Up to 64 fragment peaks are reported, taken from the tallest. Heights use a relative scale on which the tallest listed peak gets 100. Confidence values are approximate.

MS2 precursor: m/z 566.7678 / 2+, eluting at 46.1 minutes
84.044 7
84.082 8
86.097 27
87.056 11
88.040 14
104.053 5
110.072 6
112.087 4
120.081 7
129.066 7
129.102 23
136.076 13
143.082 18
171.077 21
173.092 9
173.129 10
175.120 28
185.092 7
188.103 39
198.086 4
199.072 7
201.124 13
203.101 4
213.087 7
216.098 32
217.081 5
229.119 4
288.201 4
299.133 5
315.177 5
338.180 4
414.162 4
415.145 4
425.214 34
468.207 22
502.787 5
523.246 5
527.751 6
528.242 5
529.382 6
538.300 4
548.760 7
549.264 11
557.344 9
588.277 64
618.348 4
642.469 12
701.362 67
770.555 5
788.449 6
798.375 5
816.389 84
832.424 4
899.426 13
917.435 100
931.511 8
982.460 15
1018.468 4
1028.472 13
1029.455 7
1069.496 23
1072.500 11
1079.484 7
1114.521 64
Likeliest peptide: NTTDLYSYR, high, 99%
PTMs: none
Precursor mass error: +1.2 ppm
Explained intensity: 60%
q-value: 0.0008
Source protein: tRNA (32-2'-O)-methyltransferase regulator THADA (THADA, Q6YHU6)
Organism: Homo sapiens
Matched peaks:
| m/z | ion |
|---|---|
| 86.10 | imm(L/I) |
| 87.06 | a1 |
| 88.04 | imm(D) |
| 112.09 | imm(R-NH3) |
| 136.08 | imm(Y) |
| 175.12 | y1 |
| 185.09 | int. TT-H2O |
| 188.10 | a2 |
| 198.09 | b2-H2O |
| 199.07 | b2-NH3 |
| 201.12 | int. DL-CO |
| 203.10 | int. TT |
| 216.10 | b2 |
| 217.08 | int. TD |
| 229.12 | int. DL |
| 299.13 | b3-H2O |
| 338.18 | y2 |
| 414.16 | b4-H2O |
| 415.15 | b4-NH3 |
| 425.21 | y3 |
| 588.28 | y4 |
| 701.36 | y5 |
| 798.38 | y6-H2O |
| 816.39 | y6 |
| 899.43 | y7-H2O |
| 917.44 | y7 |

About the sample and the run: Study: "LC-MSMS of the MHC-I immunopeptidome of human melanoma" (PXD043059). Sample source (organism): Homo sapiens. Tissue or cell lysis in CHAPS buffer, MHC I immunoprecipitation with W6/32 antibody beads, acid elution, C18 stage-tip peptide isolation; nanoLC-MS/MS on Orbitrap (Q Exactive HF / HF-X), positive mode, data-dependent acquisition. Sample conditions: extract: MHC class I immunoprecipitated peptides. Protease digestion: not performed.